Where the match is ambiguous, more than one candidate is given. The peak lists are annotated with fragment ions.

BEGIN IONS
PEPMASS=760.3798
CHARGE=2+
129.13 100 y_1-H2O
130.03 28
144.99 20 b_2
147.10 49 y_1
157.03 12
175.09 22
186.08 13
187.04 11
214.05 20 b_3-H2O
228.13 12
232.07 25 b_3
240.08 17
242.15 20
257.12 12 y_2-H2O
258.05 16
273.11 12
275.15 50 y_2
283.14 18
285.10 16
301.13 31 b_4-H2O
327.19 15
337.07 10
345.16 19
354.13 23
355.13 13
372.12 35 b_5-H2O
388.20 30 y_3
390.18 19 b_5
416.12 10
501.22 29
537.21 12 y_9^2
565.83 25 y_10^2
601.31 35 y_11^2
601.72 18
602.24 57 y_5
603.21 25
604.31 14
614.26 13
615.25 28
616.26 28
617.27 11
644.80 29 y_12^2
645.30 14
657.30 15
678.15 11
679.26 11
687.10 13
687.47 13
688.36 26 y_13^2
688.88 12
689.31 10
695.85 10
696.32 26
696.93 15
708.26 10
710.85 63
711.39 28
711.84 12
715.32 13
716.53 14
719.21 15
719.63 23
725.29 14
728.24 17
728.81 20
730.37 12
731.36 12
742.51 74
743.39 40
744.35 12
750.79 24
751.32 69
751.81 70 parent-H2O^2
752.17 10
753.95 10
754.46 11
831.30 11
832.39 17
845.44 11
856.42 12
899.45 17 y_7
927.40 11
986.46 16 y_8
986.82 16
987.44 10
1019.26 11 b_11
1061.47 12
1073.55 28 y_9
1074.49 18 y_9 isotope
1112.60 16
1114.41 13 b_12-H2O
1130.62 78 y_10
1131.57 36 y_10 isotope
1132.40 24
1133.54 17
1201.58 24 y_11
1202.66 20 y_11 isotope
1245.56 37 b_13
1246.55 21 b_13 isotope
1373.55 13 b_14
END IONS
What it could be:
1. SGSSAGSSC[Carbamidomethyl]HTILKK (99%)
Precursor mass error: -0.7 ppm | Bond coverage: 12 of 14 | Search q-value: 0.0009 | Protein's organism: Homo sapiens | Specificity: one end was not made by the enzyme

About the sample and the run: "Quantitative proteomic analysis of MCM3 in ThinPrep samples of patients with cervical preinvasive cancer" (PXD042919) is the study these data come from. The biological material was derived from Homo sapiens. The sample: material: cervical cytology cells (ThinPrep liquid-based sample); method: Orbitrap Fusion Lumos, DDA. enzyme=trypsin. Expect fragment mass errors of up to 0.5 m/z.